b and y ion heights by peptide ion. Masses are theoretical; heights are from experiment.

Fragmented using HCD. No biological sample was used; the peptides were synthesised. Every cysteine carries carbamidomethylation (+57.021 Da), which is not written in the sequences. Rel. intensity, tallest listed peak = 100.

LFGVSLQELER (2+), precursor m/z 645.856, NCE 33
175.119	12	y1
261.160	39	b2
304.162	9	y2
318.181	50	b3
337.677	1	y5^2
394.219	1	y6^2
417.246	11	y3
417.250	11	b4
437.735	1	y7^2
487.269	1	y8^2
504.282	2	b5
515.780	1	y9^2
546.288	12	y4
589.314	2	y10^2
617.366	1	b6
674.347	26	y5
745.424	1	b7
787.431	21	y6
874.463	100	y7
874.467	100	b8
973.531	12	y8
1030.553	100	y9
1177.621	11	y10

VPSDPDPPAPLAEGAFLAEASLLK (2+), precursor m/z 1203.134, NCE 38
147.113	35	y1
197.128	39	b2
260.197	45	y2
284.160	15	b3
373.281	24	y3
399.187	94	b4
460.313	27	y4
531.350	37	y5
611.267	100	b6
731.430	29	y7
765.432	11	y15^2
844.514	22	y8
876.410	54	b9
898.004	63	y18^2
991.582	13	y9
1086.547	13	b11
1119.641	33	y11
1157.584	11	b12
1248.683	17	y12
1319.721	16	y13
1414.685	16	b15
1432.805	10	y14
1529.857	52	y15
1697.947	13	y17
1795.000	39	y18

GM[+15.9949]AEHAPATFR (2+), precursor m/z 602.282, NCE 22
175.119	12	y1
205.064	16	b2
276.101	13	b3
322.187	4	y2
400.214	26	y7^2
405.144	17	b4
423.235	2	y3
464.735	10	y8^2
500.254	40	y9^2
542.203	30	b5
573.772	4	y10^2
591.325	100	y5
613.240	67	b6
662.362	56	y6
781.330	5	b8
799.421	52	y7
882.377	3	b9
928.464	11	y8
999.501	11	y9
1029.446	8	b10

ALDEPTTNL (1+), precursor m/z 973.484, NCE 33
185.128	21	b2
246.145	14	y2
300.155	70	b3
347.193	22	y3
429.198	21	b4
448.240	7	y4
545.293	100	y5
627.298	3	b6
674.336	4	y6
728.346	3	b7
842.389	1	b8

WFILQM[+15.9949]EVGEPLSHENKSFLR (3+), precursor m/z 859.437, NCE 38
175.119	45	y1
334.155	100	b2
447.239	17	b3
447.246	17	y7^2
515.775	20	y8^2
522.303	20	y4
559.291	20	y9^2
664.359	49	y11^2
764.441	31	y6
806.926	10	y14^2
893.484	25	y7
1030.543	28	y8
1117.575	39	y9
1327.712	49	y11
1513.776	20	y13

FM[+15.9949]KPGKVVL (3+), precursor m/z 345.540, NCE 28
132.102	100	y1
212.107	2	b3^2
231.170	15	y2
295.111	31	b2
306.708	13	y6^2
353.191	11	b6^2
370.755	4	y7^2
402.725	33	b7^2
423.206	6	b3
444.273	27	y8^2
452.260	14	b8^2
458.334	3	y4
515.355	8	y5
577.280	1	b5
612.408	62	y6
705.375	7	b6
804.444	9	b7

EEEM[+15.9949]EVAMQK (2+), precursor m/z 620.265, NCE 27
147.113	22	y1
259.092	13	b2
275.171	26	y2
406.212	37	y3
426.701	14	y7^2
477.249	100	y4
491.223	15	y8^2
535.170	2	b4
555.744	2	y9^2
576.317	37	y5
664.213	2	b5
705.360	43	y6
763.281	3	b6
834.319	4	b7
852.395	23	y7
965.359	2	b8
981.438	24	y8
1110.481	1	y9

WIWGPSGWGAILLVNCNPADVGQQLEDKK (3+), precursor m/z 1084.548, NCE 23
147.113	29	y1
275.208	17	y2
300.171	76	b2
486.250	15	b3
522.788	10	y9^2
543.271	78	b4
632.361	9	y5
640.324	8	b5
664.346	10	y12^2
721.368	10	y13^2
801.383	11	y14^2
858.404	19	y15^2
907.939	11	y16^2
945.500	38	y8
964.481	18	y17^2
970.457	9	b8
1021.023	20	y18^2
1044.568	20	y9
1077.565	16	y19^2
1141.594	42	y21^2
1211.600	10	b11
1263.145	18	y23^2
1306.661	20	y24^2
1324.684	9	b12
1327.685	24	y12
1355.187	96	y25^2
1383.698	100	y26^2
1476.737	77	y27^2
1715.802	12	y15